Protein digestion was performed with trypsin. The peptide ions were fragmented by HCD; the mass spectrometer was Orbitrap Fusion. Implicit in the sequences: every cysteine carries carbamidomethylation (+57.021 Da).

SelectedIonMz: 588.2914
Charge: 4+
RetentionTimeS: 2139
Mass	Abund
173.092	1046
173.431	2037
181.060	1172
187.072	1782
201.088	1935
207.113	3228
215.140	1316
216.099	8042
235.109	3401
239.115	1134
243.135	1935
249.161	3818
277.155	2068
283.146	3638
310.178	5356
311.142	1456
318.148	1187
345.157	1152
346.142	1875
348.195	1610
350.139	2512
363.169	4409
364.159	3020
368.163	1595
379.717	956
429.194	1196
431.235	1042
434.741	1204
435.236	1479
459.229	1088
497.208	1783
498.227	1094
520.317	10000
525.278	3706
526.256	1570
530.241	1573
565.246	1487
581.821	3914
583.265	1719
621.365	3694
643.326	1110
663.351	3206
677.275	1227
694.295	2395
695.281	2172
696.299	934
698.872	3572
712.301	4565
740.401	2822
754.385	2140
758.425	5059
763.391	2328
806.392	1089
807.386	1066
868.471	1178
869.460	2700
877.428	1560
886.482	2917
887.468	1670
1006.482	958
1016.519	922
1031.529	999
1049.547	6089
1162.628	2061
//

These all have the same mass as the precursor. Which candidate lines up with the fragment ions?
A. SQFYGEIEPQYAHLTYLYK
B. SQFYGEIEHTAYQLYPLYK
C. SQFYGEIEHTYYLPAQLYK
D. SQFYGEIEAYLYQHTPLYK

D, which is SQFYGEIEAYLYQHTPLYK. Matched b and y ions per candidate: 6 for A, 7 for B, 6 for C and 16 for D.

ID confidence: 0.99
What each peak is: {"int. EA-28": 173.092, "int. GE": 187.072, "int. EA": 201.088, "int. AY-28": 207.113, "int. EI-28": 215.140, "b2": 216.099, "int. AY": 235.109, "int. HT": 239.115, "int. EI": 243.135, "int. YL-28": 249.161, "int. YL": 277.155, "int. FY-28": 283.146, "y2": 310.178, "int. FY": 311.142, "b3-18": 345.157, "b3-17": 346.142, "int. AYL": 348.195, "int. YGE": 350.139, "b3": 363.169, "int. FYG": 368.163, "y6^2": 379.717, "int. YQH": 429.194, "y7-18^2": 434.741, "y7-17^2": 435.236, "int. FYGE": 497.208, "y4": 520.317, "y8^2": 525.278, "int. YQHT": 530.241, "b5-18": 565.246, "y9^2": 581.821, "y5": 621.365, "y10^2": 663.351, "b6-18": 694.295, "y11^2": 698.872, "b6": 712.301, "y12-18^2": 754.385, "y6": 758.425, "y12^2": 763.391, "y7-18": 868.471, "y7-17": 869.460, "y7": 886.482, "y8-18": 1031.529, "y8": 1049.547, "y9": 1162.628}